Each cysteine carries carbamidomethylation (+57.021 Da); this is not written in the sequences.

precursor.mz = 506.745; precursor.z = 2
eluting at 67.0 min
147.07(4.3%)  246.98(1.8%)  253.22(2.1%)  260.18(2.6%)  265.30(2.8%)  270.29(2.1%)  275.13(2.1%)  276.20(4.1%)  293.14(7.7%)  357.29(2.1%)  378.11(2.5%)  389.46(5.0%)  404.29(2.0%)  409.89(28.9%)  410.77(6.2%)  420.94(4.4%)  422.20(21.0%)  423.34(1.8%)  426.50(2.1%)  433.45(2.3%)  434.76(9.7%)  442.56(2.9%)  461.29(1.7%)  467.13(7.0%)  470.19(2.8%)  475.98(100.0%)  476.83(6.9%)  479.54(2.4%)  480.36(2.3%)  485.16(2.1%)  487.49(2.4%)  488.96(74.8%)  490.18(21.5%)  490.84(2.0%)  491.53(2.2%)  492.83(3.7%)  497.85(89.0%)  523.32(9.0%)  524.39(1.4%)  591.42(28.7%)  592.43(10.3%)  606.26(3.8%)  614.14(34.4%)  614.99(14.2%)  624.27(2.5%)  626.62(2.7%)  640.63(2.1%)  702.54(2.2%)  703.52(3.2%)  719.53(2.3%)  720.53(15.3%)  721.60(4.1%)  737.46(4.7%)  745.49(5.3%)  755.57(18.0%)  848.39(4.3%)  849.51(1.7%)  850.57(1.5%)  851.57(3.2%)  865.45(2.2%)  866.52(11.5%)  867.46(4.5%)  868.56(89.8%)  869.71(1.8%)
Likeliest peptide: [Formyl]-TYETTLEK
Confidence in the match: 65%
Could also be: T[Formyl]YETTLEK, probability 25%
Same sequence; the site is what is uncertain.
From protein: Albumin (ALB, P02768); Protein positions: 376-383; Taxon: Homo sapiens; Measured neutral mass: 1011.475 Da
Fragment matches, assuming the first:
ion	m/z
y3	389.46
y5	591.42
y6	720.53
b2	293.14
b3	422.20
b4	523.32
b5	624.27
b6	737.46
b7	866.52
y6-H2O	702.54
y6-NH3	703.52
y7-H2O	865.45
b2-H2O	275.13
b3-H2O	404.29
b5-H2O	606.26
b6-H2O	719.53
b7-H2O	848.39
a2	265.30
parent-H2O 2+	497.85
b3 13C	423.34
b4 13C	524.39
y5 13C	592.43
y6 13C	721.60
b7-H2O 13C	849.51
b7 13C	867.46

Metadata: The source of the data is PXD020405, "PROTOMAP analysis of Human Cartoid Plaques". The sample was sourced from Homo sapiens. Recorded for this sample: material: carotid atherosclerotic plaque tissue; clinical group: carotid atherosclerosis; method: SDS-PAGE in-gel tryptic digest, label-free LC-MS/MS; fraction: gel band 8. Digestion: trypsin. The method of fragmentation was CID. Fragment tolerance: 0.5 m/z.